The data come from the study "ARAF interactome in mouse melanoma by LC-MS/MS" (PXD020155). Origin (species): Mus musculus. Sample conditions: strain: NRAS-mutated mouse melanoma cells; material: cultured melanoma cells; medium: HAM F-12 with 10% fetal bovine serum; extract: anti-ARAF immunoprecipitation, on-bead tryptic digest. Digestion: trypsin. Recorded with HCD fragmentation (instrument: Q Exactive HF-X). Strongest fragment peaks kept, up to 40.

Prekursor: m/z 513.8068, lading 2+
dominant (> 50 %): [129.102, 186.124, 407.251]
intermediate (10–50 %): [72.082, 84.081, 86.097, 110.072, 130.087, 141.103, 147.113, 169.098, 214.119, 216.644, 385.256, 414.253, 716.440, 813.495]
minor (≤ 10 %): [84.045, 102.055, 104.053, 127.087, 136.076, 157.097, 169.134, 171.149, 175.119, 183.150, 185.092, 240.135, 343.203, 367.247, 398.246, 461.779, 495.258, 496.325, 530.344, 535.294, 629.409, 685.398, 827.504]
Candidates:
1. NVPSVNRLK - firm, 99%
Mods: none
Formula: C44H79N15O13
Precursor mass error: +0.8 ppm
Matched intensity: 70%
Protein's organism: Mus musculus
Precursor neutral mass: 1025.599 Da
Residues the ladder does not order: N1-V2, N6-L8
Peak annotations: [(72.082, "imm(V)"), (84.081, "imm(K-NH3)"), (86.097, "imm(L/I)"), (129.102, "y1-H2O"), (130.087, "y1-NH3"), (147.113, "y1"), (157.097, "PS-CO internal"), (185.092, "PS internal"), (186.124, "a2"), (214.119, "b2"), (398.246, "y7-H2O(2+)"), (407.251, "y7(2+)"), (530.344, "y4"), (629.409, "y5"), (716.440, "y6"), (813.495, "y7")]